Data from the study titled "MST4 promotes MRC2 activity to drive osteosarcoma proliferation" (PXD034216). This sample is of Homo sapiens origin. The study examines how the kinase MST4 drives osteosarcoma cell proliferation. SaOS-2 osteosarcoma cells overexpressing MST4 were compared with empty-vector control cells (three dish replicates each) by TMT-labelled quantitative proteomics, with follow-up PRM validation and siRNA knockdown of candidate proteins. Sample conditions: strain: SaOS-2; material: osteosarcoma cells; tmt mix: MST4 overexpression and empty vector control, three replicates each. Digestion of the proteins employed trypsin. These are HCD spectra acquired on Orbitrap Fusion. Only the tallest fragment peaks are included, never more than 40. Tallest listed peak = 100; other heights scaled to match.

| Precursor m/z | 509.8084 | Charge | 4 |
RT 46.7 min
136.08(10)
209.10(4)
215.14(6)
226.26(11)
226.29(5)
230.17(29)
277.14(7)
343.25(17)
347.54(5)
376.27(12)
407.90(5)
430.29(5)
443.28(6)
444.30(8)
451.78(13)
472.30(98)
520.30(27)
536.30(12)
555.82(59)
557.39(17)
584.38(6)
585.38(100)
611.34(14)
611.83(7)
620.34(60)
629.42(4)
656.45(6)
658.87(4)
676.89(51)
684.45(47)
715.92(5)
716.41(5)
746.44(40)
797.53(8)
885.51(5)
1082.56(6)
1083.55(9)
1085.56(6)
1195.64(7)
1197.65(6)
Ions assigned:
- 376.27: y1 +K[+229.1629]
- 536.30: y2 +C[+57.0215]
- 746.44: y4 +PI
- 451.78: y5++ +R
- 520.30: y6++ +H
- 555.82: y7++ +A
- 620.34: y8++ +E
- 676.89: y9++ +L
- 343.25: b1 +[+229.1629]-L
- 472.30: b2 +E
- 585.38: b3 +L
- 684.45: b4 +V
- 797.53: b5 +L
- 885.51: y5-NH3
- 611.34: y8-H2O++
- 611.83: y8-NH3++
- 444.30: a2
- 656.45: a4
- 209.10: int. AH
- 230.17: whole tag
Possible peptides:
1) [+229.1629]-LELVLEAHRPIC[+57.0215]K[+229.1629] [confident]
PTMs: a TMT 6/10/11-plex tag on the N-terminus, carbamidomethylation on C12 and a TMT 6/10/11-plex tag on K13; Elemental formula: C86[13C]8H160N22[15N]2O23S; Error: +1.3 ppm; Explained intensity: 82%; Cleavages seen: 11 of 12; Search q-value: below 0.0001; Species: Homo sapiens; Precursor neutral mass: 2035.204 Da